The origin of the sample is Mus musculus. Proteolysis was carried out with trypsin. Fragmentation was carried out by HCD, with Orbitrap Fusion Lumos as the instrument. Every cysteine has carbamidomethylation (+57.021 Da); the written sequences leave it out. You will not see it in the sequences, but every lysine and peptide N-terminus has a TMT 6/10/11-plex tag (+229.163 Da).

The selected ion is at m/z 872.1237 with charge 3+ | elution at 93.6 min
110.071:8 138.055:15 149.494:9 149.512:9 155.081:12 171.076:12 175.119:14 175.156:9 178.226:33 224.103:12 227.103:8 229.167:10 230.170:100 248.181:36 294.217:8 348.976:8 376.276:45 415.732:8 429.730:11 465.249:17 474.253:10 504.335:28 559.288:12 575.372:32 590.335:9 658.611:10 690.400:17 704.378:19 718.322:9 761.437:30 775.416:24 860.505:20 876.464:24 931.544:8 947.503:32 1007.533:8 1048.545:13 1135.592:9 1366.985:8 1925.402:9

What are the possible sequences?
GTTTNATATSTSTASTAVADAQK
P(correct): 99%

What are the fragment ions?
230.170,whole tag
376.276,y(1)
575.372,y(3)
947.503,b(8)
761.437,y(5)
504.335,y(2)
775.416,b(6)
876.464,b(7)
860.505,y(6)
704.378,b(5)
690.400,y(4)
1048.545,b(9)
590.335,b(4)
931.544,y(7)